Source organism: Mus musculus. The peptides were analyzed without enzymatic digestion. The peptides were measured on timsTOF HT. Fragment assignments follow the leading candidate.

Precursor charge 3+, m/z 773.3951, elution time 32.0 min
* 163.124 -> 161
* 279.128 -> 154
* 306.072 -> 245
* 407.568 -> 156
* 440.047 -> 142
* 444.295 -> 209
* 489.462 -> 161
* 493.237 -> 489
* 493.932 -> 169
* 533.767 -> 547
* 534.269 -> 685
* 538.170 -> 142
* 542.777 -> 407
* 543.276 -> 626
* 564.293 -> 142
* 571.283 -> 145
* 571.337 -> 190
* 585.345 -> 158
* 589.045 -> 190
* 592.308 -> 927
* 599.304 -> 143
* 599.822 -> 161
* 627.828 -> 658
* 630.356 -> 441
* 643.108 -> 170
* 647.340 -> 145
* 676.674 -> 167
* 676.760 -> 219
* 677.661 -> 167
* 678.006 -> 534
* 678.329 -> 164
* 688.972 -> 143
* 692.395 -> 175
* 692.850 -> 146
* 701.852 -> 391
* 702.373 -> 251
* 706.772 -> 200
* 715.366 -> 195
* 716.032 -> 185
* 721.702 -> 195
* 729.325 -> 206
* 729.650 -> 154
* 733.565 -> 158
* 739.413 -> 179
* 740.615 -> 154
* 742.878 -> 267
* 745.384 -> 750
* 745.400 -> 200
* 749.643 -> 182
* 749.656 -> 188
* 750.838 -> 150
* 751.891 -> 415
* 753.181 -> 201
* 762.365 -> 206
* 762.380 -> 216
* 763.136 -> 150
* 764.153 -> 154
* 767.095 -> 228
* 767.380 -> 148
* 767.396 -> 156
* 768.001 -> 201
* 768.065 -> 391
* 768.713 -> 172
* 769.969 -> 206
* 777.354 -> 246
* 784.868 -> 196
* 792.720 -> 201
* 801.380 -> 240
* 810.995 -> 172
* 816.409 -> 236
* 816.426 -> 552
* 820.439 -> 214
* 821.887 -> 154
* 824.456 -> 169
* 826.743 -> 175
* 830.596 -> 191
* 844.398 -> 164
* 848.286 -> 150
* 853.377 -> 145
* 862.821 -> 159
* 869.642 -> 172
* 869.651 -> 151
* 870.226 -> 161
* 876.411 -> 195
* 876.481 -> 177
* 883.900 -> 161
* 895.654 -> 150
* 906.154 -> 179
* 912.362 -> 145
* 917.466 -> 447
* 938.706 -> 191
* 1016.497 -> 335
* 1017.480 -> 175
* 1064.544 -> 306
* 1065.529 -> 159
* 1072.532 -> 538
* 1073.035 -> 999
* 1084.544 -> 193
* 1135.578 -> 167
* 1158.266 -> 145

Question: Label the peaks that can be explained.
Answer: 444.295 -> y4+, 493.237 -> b10++, 533.767 -> b11-H2O++, 534.269 -> b11-NH3++, 542.777 -> b11++, 592.308 -> b12++, 627.828 -> b13++, 630.356 -> y6+, 692.850 -> b14-NH3++, 702.373 -> y14-NH3++, 742.878 -> b15-H2O++, 745.384 -> y7+, 751.891 -> b15++, 767.396 -> precursor-H2O+++, 801.380 -> b8+, 816.426 -> y8+, 917.466 -> y9+, 1064.544 -> y10+, 1072.532 -> b21++, 1073.035 -> b21++ M+1, 1084.544 -> b11+, 1135.578 -> y11+

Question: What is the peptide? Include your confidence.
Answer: NAEGARTTPSVVAFTADGERLVG 99%

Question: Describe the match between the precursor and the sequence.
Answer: Since the calculated m/z is 773.3960, the error works out to -1.2 ppm.

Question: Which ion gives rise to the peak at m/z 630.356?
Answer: The peak at m/z 630.356 belongs to y6+, i.e. the last 6 residues (GERLVG), charge 1+.

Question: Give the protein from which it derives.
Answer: Stress-70 protein, mitochondrial (Hspa9, P38647), residues 80 to 102.

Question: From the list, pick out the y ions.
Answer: y4, y6, y7, y8, y9, y10 and y11.